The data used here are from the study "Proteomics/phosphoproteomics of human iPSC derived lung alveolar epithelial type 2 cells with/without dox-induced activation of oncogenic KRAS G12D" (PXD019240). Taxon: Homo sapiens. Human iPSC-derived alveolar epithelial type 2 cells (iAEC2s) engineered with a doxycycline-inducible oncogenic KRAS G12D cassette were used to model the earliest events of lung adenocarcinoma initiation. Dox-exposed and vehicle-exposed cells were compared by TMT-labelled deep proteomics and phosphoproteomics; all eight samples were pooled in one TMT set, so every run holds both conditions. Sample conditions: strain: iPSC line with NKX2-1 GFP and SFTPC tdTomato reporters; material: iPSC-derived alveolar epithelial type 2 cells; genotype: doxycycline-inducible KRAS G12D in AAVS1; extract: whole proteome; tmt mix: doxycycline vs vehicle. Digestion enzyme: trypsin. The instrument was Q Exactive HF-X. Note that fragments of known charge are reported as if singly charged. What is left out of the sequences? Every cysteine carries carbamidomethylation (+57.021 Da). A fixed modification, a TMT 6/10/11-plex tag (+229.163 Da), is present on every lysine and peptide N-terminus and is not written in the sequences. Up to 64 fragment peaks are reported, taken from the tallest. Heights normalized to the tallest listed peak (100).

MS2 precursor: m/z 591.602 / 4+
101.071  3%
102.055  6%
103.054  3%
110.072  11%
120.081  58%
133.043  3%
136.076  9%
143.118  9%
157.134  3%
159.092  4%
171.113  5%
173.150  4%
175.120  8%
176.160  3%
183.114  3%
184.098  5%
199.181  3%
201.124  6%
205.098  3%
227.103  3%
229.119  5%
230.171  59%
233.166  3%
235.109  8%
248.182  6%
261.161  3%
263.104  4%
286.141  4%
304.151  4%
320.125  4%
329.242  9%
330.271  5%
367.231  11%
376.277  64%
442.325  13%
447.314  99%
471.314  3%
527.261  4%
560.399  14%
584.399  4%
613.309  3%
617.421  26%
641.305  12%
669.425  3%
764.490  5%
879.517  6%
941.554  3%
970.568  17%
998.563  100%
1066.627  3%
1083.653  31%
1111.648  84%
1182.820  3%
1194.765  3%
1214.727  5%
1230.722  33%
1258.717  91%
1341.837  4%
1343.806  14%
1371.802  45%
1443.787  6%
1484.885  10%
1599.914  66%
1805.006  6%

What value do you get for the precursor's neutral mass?
2362.379 Da, which is the difference m/z − 1.00728 multiplied by 4.

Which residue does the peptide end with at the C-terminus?
K, that is, lysine.

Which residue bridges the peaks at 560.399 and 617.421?
The gap amounts to 57.022; the matching residue is glycine (G) at residue mass 57.021.

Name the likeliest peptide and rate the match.
HCNKLFLIDFGLAK
ID confidence: 99%
Other possibilities: none

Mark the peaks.
998.563 → b4
447.314 → y2
1258.717 → b6
1111.648 → b5
1599.914 → b9
376.277 → y1
230.171 → tag ion
120.081 → immonium F
1371.802 → b7
1230.722 → a6
1083.653 → a5
617.421 → y4
970.568 → a4
560.399 → y3
1343.806 → a7
641.305 → b3
110.072 → immonium H
367.231 → b1
1484.885 → b8
143.118 → GL-28 internal
235.109 → DF-28 internal
201.124 → ID-28 internal
879.517 → y6
229.119 → ID internal
764.490 → y5
171.113 → GL internal
263.104 → DF internal
527.261 → b2
320.125 → DFG internal
133.043 → immonium C(cam)
205.098 → FG internal
233.166 → LF-28 internal
613.309 → a3
261.161 → LF internal

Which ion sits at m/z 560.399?
m/z 560.399 represents y3, namely the last 3 residues (LAK), charge 1+.